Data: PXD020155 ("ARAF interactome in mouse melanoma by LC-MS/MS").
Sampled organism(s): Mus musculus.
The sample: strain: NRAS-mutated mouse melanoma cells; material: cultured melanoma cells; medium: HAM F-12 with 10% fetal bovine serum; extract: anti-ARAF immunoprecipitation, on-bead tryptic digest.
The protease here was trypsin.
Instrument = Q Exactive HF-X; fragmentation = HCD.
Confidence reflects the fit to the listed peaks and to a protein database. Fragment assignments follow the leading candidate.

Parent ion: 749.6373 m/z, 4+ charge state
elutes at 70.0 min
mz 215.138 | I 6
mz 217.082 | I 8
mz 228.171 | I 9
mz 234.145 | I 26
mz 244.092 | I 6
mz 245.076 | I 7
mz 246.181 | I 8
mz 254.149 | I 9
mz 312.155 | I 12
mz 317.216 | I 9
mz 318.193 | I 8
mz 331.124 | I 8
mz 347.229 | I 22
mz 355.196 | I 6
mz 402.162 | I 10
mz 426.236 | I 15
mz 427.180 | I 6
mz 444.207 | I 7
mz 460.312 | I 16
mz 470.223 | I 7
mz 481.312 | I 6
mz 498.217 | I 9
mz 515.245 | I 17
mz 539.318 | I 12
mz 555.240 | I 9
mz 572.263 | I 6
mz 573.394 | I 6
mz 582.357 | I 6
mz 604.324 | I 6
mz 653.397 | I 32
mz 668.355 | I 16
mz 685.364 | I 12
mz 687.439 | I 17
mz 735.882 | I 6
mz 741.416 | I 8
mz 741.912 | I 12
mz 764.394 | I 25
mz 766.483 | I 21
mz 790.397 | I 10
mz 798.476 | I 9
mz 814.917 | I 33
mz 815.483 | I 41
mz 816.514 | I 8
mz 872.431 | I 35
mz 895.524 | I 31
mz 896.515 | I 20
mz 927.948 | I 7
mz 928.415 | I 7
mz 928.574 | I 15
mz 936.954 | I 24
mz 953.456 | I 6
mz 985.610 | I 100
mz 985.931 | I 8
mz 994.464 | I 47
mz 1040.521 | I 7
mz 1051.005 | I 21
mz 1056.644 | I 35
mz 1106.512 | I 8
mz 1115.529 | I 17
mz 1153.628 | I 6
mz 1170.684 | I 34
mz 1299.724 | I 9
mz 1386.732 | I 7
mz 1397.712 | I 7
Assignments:
228.171	b2
246.181	y2
254.149	VPG internal
317.216	y3
355.196	PGVT internal
426.236	PGVTA internal
481.312	b5
539.318	PGVTAI internal
582.357	b6
604.324	y6
653.397	b7
685.364	y12^2
735.882	y13^2
764.394	y14^2
766.483	b8
790.397	y8
814.917	y15^2
872.431	y16^2
895.524	b9
927.948	y17-18^2
936.954	y17^2
953.456	y9
994.464	y18^2
1051.005	y19^2
1115.529	y20^2
Putative peptide: KVPGVTAIELDEDTGTFRIYGESAEAVK [99%]
PTMs: none
Elemental formula: C132H211N33O46
Calculated mass: 2994.5186 Da
Bonds covered: 18 of 27
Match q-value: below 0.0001
Protein: RNA-binding protein FXR1 (Fxr1, Q61584)
Position in protein: 246-273
Species: Mus musculus
Order not shown by the fragments: K1-V2, P3-V5, F17-I19, G21-E22, S23-E25, V27-K28